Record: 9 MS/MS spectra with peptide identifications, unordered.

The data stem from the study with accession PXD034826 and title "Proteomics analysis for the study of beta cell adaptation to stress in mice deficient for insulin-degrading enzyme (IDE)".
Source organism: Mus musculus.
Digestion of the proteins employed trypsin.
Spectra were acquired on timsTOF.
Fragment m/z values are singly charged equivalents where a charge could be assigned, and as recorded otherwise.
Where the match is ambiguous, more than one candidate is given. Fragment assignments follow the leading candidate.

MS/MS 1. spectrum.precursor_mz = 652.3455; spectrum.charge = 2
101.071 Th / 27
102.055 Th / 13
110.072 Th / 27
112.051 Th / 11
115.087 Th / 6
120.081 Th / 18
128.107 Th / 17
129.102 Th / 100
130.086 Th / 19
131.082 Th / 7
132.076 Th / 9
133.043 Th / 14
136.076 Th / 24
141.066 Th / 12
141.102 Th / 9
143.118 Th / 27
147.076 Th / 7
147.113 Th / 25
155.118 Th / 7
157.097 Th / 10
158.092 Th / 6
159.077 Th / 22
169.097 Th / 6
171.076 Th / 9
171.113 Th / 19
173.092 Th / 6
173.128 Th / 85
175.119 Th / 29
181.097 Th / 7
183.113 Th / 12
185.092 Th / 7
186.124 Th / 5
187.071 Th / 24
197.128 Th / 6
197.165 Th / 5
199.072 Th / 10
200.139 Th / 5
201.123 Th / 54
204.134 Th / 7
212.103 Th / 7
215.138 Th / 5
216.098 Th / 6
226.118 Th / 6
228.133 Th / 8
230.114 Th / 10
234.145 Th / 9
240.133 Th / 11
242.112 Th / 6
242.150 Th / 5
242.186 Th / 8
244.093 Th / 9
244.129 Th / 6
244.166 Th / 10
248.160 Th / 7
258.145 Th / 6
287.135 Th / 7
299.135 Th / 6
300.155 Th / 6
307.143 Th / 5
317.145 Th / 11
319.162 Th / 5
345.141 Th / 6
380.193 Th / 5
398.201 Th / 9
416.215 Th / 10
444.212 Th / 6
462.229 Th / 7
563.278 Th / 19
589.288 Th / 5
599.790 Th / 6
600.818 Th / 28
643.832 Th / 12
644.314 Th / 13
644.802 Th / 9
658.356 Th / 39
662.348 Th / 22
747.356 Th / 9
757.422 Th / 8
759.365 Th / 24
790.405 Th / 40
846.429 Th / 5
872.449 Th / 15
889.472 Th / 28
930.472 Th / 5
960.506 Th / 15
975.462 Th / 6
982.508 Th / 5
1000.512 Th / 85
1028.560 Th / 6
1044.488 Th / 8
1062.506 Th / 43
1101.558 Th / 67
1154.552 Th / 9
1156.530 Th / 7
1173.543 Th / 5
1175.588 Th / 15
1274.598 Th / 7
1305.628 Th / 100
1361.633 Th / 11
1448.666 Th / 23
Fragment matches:
| m/z | ion |
|---|---|
| 175.119 | y1 +R |
| 747.356 | y6 |
| 846.429 | y7 +V |
| 975.462 | y8 +E |
| 1062.506 | y9 +S |
| 1175.588 | y10 +L |
| 242.186 | b2 +KL |
| 158.092 | y1-NH3 |
| 1044.488 | y9-H2O |
| 643.832 | precursor-NH3++ |
| 102.055 | Imm-E |
Best hit: KLSEVEESINR
Match confidence: very likely, 90%

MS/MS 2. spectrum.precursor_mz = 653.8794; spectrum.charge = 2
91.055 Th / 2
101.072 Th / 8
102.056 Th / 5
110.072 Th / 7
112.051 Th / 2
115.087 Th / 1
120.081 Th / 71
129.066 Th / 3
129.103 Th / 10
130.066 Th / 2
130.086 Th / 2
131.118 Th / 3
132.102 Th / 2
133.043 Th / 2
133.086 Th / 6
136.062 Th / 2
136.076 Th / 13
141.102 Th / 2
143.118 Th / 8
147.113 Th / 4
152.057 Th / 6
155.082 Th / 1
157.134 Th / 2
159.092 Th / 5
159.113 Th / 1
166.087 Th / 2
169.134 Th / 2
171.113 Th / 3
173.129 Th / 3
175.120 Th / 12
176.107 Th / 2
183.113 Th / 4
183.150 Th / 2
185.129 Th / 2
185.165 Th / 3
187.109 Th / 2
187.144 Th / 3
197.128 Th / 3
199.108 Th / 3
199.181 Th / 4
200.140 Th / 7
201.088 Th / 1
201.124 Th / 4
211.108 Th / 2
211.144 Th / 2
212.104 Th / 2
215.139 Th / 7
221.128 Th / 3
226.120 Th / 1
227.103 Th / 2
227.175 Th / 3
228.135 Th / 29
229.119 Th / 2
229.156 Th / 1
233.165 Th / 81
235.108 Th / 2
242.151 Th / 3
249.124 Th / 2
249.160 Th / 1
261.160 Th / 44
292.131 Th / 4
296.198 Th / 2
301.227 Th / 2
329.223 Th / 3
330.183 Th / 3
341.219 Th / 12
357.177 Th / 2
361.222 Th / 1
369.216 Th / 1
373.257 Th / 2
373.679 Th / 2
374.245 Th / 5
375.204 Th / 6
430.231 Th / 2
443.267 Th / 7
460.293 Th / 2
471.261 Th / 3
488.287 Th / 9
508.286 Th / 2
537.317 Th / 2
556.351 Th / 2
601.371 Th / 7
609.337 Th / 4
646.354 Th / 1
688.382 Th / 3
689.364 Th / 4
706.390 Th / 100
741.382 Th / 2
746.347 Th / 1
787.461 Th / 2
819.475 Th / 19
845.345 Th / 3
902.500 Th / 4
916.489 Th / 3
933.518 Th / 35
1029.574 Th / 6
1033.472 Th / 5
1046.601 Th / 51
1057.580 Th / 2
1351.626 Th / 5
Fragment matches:
| m/z | ion |
|---|---|
| 175.120 | y1 +R |
| 361.222 | y3 +SV |
| 508.286 | y4 +F |
| 609.337 | y5 +T |
| 706.390 | y6 +P |
| 819.475 | y7 +L |
| 933.518 | y8 +N |
| 1046.601 | y9 +L |
| 261.160 | b2 +FI |
| 374.245 | b3 +L |
| 488.287 | b4 +N |
| 601.371 | b5 +L |
| 688.382 | y6-H2O |
| 689.364 | y6-NH3 |
| 916.489 | y8-NH3 |
| 1029.574 | y9-NH3 |
| 471.261 | b4-NH3 |
| 233.165 | a2 |
| 460.293 | a4 |
| 159.113 | internal SV-CO |
| 171.113 | internal PT-CO |
| 183.150 | internal LP-CO |
| 187.109 | internal SV |
| 199.108 | internal PT |
| 199.181 | internal IL-CO |
| 200.140 | internal LN-CO |
| 211.144 | internal LP |
| 221.128 | internal TF-CO |
| 227.175 | internal IL |
| 228.135 | internal LN |
| 235.108 | internal FS |
| 249.124 | internal TF |
| 341.219 | internal ILN |
| 120.081 | Imm-F |
Best hit: FILNLPTFSVR
Match confidence: near certain, 99%

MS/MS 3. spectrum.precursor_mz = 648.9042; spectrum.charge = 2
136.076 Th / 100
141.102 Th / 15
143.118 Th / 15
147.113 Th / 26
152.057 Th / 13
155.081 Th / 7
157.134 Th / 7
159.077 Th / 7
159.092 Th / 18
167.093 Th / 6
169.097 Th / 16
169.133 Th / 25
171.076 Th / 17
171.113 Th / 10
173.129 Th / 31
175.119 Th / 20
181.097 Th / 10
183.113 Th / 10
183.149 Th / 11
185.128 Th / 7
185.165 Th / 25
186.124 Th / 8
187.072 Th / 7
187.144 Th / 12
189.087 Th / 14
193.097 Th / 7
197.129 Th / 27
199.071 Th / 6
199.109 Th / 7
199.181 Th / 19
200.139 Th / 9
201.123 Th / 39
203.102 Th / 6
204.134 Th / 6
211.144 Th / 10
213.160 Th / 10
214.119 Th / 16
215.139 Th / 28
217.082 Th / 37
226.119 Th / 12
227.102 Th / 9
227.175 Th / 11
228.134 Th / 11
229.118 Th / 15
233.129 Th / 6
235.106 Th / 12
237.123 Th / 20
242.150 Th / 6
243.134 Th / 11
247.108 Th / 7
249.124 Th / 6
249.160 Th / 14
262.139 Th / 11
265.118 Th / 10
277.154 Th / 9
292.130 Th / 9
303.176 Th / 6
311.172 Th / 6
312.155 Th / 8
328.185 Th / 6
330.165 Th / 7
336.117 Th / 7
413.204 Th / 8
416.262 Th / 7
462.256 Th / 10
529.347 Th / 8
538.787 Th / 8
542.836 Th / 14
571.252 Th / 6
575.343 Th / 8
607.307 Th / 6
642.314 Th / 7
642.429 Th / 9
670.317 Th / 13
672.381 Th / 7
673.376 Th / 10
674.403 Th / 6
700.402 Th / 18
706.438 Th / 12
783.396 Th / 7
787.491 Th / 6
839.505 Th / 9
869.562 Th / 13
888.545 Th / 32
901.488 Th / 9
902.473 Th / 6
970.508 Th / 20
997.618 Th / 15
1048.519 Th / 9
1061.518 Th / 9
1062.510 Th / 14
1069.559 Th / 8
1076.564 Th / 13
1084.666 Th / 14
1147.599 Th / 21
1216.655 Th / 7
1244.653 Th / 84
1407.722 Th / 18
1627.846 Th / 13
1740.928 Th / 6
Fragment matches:
| m/z | ion |
|---|---|
| 175.119 | y1 +R |
| 303.176 | y2 +Q |
| 416.262 | y3 +I |
| 529.347 | y4 +L |
| 642.429 | y5 +L |
| 869.562 | y7 +NL |
| 997.618 | y8 +Q |
| 201.123 | b2 +SL |
| 183.113 | b2-H2O |
| 173.129 | a2 |
Best hit: SLVQNLLLIQR
Match confidence: very likely, 90%

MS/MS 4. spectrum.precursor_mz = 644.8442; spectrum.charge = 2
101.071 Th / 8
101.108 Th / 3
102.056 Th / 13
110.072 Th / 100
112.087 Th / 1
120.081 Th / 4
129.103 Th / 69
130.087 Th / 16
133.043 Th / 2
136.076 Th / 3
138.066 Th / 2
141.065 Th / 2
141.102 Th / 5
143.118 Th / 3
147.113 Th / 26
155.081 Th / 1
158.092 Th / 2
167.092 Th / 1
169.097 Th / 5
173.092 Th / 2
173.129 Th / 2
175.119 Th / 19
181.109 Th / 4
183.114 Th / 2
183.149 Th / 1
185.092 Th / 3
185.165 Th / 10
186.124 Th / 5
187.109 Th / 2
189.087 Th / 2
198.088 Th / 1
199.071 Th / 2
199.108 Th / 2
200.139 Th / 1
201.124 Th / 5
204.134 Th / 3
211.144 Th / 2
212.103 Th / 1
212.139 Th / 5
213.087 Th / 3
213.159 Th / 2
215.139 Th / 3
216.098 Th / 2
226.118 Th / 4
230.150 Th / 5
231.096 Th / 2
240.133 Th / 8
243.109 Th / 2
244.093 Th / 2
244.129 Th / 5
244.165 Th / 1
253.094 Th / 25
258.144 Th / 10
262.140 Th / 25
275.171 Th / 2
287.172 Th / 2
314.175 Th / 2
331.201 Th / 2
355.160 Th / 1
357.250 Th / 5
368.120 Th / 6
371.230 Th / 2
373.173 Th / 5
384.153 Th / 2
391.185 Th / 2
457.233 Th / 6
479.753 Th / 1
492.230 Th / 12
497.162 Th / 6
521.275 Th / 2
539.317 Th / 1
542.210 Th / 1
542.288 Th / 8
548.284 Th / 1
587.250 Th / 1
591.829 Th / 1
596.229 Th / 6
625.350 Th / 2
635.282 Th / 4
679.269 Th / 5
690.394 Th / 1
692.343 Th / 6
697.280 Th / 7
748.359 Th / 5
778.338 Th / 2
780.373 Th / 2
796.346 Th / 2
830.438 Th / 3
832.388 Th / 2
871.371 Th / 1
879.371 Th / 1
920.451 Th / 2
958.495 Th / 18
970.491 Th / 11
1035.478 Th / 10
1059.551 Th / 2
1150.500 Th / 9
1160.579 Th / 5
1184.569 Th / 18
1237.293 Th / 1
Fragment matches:
| m/z | ion |
|---|---|
| 175.119 | y1 +R |
| 548.284 | y6 |
| 748.359 | y8 +EA |
| 958.495 | y10 +PI |
| 479.753 | y10++ |
| 1059.551 | y11 +T |
| 1160.579 | y12 +T |
| 230.150 | b2 +KT |
| 331.201 | b3 +T |
| 158.092 | y1-NH3 |
| 521.275 | y11-H2O++ |
| 212.139 | b2-H2O |
| 314.175 | b3-NH3 |
| 101.108 | a1 |
| 102.056 | Imm-E |
| 112.087 | Imm-R-NH3 |
Best hit: KTTPIEAASSGAR
Match confidence: very likely, 90%

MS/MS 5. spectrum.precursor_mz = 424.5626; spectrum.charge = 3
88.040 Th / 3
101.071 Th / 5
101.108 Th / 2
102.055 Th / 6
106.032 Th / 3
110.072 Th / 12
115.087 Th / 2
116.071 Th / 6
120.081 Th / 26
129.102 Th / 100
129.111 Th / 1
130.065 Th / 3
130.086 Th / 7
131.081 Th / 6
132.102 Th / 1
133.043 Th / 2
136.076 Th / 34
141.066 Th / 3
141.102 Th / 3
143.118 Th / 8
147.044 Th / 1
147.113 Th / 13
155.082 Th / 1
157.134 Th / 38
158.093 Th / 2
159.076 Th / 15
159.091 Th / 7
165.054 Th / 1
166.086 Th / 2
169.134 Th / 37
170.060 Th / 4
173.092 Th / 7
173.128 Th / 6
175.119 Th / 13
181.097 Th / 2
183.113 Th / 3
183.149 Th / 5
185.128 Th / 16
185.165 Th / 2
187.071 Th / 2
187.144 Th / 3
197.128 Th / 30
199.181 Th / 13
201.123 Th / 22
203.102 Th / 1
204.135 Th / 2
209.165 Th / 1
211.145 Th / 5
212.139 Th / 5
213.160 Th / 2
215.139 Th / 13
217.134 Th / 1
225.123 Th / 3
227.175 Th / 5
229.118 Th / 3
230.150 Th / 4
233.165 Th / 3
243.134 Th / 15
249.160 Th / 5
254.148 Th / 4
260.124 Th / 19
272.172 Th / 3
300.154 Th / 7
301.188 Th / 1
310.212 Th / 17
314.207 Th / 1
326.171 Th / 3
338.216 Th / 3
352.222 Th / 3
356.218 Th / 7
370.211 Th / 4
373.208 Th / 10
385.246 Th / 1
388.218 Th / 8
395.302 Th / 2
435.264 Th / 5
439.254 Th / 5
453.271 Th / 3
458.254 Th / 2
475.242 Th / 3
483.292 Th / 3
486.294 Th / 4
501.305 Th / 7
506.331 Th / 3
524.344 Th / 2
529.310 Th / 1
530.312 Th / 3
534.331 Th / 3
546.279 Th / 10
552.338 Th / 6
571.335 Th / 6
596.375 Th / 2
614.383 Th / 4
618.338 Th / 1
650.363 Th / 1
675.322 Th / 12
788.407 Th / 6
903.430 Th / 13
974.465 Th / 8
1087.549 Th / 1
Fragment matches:
| m/z | ion |
|---|---|
| 175.119 | y1 +R |
| 475.242 | y3 +HY |
| 546.279 | y4 +A |
| 675.322 | y5 +E |
| 788.407 | y6 +I |
| 903.430 | y7 +D |
| 974.465 | y8 +A |
| 1087.549 | y9 +L |
| 185.128 | b2 +AL |
| 158.093 | y1-NH3 |
| 157.134 | a2 |
| 300.154 | internal LAD |
| 88.040 | Imm-D |
| 102.055 | Imm-E |
| 110.072 | Imm-H |
| 136.076 | Imm-Y |
Best hit: ALLADIEAHYR
Match confidence: near certain, 99%

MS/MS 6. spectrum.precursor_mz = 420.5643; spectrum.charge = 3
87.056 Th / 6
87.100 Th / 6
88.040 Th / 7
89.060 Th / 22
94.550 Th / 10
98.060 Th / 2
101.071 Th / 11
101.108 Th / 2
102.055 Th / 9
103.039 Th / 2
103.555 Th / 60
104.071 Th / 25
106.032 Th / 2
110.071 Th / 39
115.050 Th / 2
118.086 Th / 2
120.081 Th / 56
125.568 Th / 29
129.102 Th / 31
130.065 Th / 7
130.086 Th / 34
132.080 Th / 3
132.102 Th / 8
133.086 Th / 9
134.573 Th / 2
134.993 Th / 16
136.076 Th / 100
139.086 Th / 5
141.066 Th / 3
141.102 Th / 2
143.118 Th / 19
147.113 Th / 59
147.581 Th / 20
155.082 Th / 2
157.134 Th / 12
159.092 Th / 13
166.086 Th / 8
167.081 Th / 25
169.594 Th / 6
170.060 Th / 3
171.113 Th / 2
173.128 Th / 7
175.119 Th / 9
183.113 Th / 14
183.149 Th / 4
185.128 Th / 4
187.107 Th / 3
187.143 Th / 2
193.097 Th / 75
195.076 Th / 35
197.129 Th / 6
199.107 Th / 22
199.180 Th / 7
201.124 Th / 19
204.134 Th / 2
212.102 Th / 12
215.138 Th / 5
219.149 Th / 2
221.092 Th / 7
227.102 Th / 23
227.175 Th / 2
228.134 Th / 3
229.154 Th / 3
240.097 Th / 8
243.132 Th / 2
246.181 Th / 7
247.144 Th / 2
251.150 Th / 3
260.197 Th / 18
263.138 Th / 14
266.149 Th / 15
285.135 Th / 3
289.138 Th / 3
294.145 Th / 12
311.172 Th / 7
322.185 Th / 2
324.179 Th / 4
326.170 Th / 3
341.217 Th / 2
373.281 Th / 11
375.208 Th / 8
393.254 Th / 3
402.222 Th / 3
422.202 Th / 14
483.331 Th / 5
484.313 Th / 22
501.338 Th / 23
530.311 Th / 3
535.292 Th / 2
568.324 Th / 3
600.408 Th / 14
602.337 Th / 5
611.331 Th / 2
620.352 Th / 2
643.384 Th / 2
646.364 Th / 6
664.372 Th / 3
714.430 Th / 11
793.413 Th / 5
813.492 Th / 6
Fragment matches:
| m/z | ion |
|---|---|
| 147.113 | y1 +K |
| 246.181 | y2 +V |
| 393.254 | y3 +F |
| 197.129 | y3++ |
| 530.311 | y4 +H |
| 643.384 | y5 +L |
| 714.430 | y6 +A |
| 813.492 | y7 +V |
| 221.092 | b2 +GY |
| 129.102 | y1-H2O |
| 130.086 | y1-NH3 |
| 229.154 | y2-NH3 |
| 193.097 | a2 |
| 322.185 | internal ALH |
| 326.170 | internal PEV |
| 101.108 | Imm-K |
| 102.055 | Imm-E |
| 110.071 | Imm-H |
| 120.081 | Imm-F |
| 136.076 | Imm-Y |
Best hit: GYPEVALHFVK
Match confidence: near certain, 99%

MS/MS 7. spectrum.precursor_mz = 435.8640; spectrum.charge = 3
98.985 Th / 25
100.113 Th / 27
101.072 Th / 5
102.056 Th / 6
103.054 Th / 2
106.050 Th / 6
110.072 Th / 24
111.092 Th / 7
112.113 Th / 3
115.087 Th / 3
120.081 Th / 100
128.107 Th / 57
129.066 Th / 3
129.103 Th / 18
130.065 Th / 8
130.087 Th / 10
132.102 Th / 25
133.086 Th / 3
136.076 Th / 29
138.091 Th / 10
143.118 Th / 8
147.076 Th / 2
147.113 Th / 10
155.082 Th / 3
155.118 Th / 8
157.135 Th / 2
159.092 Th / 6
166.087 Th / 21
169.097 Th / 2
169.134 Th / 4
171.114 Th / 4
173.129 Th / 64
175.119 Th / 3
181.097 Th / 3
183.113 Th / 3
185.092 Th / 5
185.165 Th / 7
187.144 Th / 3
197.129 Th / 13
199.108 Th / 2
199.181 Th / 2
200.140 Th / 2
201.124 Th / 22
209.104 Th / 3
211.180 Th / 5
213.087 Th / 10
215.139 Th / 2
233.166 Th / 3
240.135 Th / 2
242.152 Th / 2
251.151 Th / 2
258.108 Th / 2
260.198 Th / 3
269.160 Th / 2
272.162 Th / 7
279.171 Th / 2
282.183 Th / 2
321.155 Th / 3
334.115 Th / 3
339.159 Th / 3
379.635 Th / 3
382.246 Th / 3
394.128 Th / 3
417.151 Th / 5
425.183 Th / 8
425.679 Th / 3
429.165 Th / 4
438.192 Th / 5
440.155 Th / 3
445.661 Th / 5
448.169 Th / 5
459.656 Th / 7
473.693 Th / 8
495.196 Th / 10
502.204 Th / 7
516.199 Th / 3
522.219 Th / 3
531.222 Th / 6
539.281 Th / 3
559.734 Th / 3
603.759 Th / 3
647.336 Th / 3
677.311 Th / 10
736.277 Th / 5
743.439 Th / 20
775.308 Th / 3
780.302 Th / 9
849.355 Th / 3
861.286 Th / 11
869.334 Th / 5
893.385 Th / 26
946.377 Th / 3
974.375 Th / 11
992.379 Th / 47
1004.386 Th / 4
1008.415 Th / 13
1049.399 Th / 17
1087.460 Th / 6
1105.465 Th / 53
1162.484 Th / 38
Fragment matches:
| m/z | ion |
|---|---|
| 147.113 | y1 +K |
| 946.377 | y7 |
| 473.693 | y7++ |
| 522.219 | y8++ +P |
| 603.759 | y9++ +Y |
| 974.375 | b7 |
| 129.103 | y1-H2O |
| 130.087 | y1-NH3 |
| 502.204 | b4-H2O |
| 120.081 | Imm-F |
| 136.076 | Imm-Y |
Best hit: VYPC[+57.0215]M[+15.9949]FC[+57.0215]GKK
Match confidence: very likely, 90%

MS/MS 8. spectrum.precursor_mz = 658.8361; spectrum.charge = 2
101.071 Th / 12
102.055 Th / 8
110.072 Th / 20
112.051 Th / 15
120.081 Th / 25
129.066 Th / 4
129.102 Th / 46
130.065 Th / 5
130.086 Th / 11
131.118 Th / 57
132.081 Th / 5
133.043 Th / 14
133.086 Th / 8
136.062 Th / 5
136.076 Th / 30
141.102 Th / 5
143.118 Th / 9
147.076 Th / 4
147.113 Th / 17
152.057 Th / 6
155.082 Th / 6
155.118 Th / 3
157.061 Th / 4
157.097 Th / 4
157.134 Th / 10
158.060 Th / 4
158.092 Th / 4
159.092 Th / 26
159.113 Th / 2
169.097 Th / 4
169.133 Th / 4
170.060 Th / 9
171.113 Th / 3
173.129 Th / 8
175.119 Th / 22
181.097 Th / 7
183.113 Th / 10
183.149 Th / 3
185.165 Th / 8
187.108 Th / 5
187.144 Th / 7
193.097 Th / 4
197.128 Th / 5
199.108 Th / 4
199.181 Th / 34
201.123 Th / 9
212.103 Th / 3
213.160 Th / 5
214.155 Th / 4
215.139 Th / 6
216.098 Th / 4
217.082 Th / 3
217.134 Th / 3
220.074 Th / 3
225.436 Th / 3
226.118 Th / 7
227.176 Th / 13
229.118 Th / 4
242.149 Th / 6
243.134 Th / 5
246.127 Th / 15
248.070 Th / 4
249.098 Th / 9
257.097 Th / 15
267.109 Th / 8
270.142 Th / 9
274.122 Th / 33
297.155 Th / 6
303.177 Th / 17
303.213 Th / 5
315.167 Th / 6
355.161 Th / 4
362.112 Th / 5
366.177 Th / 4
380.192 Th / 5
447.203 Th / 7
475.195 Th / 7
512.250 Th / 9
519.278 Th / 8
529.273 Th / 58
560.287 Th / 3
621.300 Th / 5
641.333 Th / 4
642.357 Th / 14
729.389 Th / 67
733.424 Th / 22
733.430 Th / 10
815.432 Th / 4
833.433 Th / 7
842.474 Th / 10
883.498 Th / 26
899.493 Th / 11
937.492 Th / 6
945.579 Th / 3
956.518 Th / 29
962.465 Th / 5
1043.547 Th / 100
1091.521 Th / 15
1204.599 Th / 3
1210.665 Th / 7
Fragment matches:
| m/z | ion |
|---|---|
| 175.119 | y1 +R |
| 303.177 | y2 +Q |
| 529.273 | y4 +PE |
| 642.357 | y5 +L |
| 729.389 | y6 +S |
| 842.474 | y7 +I |
| 899.493 | y8 +G |
| 956.518 | y9 +G |
| 1043.547 | y10 +S |
| 274.122 | b2 +LC[+57.0215] |
| 475.195 | b5 +SGG |
| 158.092 | y1-NH3 |
| 512.250 | y4-NH3 |
| 246.127 | a2 |
| 447.203 | a5 |
| 315.167 | internal SGGI |
| 355.161 | internal PEQ |
| 362.112 | internal C[+57.0215]SGG |
| 101.071 | Imm-Q |
| 102.055 | Imm-E |
| 133.043 | Imm-C(cam) |
Best hit: LC[+57.0215]SGGISLPEQR
Match confidence: near certain, 99%

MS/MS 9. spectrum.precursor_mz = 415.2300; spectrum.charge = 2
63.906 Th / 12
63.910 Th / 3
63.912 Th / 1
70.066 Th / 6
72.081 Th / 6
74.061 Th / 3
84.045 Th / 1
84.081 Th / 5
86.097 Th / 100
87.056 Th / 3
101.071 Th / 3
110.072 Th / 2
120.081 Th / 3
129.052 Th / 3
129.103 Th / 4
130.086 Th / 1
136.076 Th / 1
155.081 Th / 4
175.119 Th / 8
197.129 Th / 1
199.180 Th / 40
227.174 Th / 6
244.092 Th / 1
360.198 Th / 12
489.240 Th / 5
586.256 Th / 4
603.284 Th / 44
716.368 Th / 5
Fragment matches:
| m/z | ion |
|---|---|
| 175.119 | y1 +R |
| 360.198 | y3 +GQ |
| 489.240 | y4 +E |
| 603.284 | y5 +N |
| 716.368 | y6 +L |
| 227.174 | b2 +LL |
| 586.256 | y5-NH3 |
| 199.180 | a2 |
| 244.092 | internal NE |
| 84.045 | Imm-E-H2O |
| 86.097 | Imm-L/I |
| 87.056 | Imm-N |
| 101.071 | Imm-Q |
Best hit: LLNEGQR
Match confidence: near certain, 99%